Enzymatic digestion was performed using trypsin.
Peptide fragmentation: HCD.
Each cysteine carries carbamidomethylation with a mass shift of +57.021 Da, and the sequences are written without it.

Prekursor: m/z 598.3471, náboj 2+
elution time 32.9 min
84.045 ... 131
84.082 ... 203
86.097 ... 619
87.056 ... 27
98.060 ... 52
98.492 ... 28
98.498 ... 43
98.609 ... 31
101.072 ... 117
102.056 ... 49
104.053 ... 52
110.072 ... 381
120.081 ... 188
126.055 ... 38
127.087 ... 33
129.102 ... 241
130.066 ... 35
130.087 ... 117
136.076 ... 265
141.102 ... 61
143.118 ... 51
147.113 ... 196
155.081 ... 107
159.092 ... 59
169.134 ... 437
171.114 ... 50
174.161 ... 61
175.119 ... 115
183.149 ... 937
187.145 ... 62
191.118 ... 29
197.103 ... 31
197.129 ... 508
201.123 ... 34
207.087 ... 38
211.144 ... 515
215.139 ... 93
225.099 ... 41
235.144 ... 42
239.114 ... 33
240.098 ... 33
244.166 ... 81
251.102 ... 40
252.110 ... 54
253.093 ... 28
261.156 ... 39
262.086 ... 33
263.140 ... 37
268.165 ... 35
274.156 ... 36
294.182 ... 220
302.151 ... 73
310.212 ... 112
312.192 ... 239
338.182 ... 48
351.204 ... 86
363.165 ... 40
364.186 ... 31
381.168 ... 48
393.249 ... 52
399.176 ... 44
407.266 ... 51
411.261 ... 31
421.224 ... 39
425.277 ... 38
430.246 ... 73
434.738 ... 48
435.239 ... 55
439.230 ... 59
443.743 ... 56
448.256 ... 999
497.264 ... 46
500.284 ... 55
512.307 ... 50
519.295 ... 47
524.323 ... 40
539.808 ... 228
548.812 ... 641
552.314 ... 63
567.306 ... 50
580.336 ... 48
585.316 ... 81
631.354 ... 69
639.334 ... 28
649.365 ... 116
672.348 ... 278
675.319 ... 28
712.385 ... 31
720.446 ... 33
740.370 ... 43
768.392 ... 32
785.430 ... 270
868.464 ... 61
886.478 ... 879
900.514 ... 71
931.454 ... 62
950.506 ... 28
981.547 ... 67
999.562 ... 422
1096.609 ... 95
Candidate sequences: {"VPLTLSHPGFK": "firm, 99%"}
Modifications: none
Theoretical neutral mass: 1194.6761 Da
Mass error: +3.0 ppm
Intensity explained: 78%
Backbone bonds with an ion: 10 of 10
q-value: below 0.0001
Neutral mass: 1194.680 Da
Order not fixed by the main ion series: none
Annotation:
K-NH3 immonium 84.082
L/I immonium 86.097
H immonium 110.072
F immonium 120.081
int PG-CO 127.087
y1-H2O 129.102
y1-NH3 130.087
y1 147.113
int PG 155.081
a2 169.134
int PL-CO 183.149
int LT-CO 187.145
int SH-CO 197.103
b2 197.129
int LS 201.123
int SH-H2O 207.087
int PL 211.144
int LT 215.139
int SH 225.099
y2 294.182
int PGF 302.151
b3 310.212
int PLT 312.192
int LSH 338.182
y3 351.204
b4-H2O 393.249
b4 411.261
int PLTL 425.277
y4-H2O 430.246
y8-H2O++ 434.738
int TLSH 439.230
y8++ 443.743
y4 448.256
y9++ 500.284
int PLTLS 512.307
y10-H2O++ 539.808
y10++ 548.812
y5 585.316
int PLTLSH 649.365
y6 672.348
y7 785.430
y8-H2O 868.464
y8 886.478
y9-H2O 981.547
y9 999.562
y10 1096.609